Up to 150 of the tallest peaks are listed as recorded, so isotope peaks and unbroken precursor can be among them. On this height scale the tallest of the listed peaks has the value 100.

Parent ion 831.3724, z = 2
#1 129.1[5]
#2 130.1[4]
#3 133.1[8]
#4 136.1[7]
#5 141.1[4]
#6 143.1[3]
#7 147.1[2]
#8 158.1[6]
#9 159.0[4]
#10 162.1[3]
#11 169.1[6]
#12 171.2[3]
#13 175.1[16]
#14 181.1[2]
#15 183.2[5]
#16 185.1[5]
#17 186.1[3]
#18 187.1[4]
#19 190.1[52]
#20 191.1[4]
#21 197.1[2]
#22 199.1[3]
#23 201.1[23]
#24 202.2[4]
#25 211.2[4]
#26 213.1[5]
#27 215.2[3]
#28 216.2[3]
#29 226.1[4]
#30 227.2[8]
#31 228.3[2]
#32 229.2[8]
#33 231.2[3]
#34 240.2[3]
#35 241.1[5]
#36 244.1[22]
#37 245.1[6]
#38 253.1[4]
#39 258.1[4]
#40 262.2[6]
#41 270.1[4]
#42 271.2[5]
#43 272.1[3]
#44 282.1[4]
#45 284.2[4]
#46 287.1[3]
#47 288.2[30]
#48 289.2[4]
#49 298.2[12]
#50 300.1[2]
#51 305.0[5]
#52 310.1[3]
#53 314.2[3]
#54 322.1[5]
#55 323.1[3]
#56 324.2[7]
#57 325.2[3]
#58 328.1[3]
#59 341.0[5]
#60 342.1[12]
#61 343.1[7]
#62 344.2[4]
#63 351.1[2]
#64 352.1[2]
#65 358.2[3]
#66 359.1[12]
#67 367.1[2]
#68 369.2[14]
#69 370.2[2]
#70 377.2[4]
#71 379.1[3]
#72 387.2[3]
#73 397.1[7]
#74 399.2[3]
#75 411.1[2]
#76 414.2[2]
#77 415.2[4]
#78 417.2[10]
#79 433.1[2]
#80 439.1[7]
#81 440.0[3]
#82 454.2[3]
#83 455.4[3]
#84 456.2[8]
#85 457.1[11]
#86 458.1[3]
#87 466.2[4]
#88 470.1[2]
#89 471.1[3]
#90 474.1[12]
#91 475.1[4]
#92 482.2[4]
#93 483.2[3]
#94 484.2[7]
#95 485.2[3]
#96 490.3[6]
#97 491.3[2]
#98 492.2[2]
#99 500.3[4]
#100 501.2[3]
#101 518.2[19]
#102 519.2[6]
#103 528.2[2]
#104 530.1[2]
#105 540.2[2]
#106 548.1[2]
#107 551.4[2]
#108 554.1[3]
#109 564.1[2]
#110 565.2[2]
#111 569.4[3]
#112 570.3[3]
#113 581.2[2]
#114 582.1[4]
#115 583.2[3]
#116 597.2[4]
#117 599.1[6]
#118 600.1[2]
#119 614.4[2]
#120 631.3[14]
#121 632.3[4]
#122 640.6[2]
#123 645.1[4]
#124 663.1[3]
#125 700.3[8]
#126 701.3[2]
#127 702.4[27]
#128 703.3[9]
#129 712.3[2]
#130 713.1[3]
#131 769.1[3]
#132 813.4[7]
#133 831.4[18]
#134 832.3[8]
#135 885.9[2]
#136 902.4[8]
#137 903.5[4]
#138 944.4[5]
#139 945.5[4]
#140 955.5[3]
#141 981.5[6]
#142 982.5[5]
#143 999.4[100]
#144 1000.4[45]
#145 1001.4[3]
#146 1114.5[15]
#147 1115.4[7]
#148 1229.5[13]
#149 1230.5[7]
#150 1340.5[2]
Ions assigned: y9 999.4 | b1 190.1 | y9 M+1 1000.4 | y2 288.2 | y6 702.4 | y4 518.2 | y1 175.1 | y10 1114.5 | y5 631.3 | y11 1229.5 | y3 417.2 | y6 M+1 703.3 | y8 902.4 | y11 M+1 1230.5 | y10 M+1 1115.4 | y4 M+1 519.2 | y1-NH3 158.1 | y9-H2O 981.5 | b2 305.0 | y8 M+1 903.5 | y5 M+1 632.3 | b5-H2O 645.1 | b5 663.1 | a1 162.1 | y3-H2O 399.2 | b2-H2O 287.1 | b4 548.1 | b3 433.1 | b4-H2O 530.1
Possible sequences:
1. [Acetyl]-M[Oxidation]DQDDPAEALTELR - secure
Formula: C67H108N18O29S
Mass error: +3.1 ppm
Bonds covered: 12 of 13
Protein: Adenine nucleotide translocase lysine N-methyltransferase (Antkmt, Q501J2)
Residues: 1-14
Organism: Mus musculus
Precursor neutral mass: 1660.730 Da
Order taken from the database: A7-E8

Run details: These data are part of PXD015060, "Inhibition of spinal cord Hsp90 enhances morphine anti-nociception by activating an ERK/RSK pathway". The sample derives from Mus musculus. Recorded on Orbitrap Fusion Lumos. Fragments were measured at unit resolution, so match them within 0.5 m/z.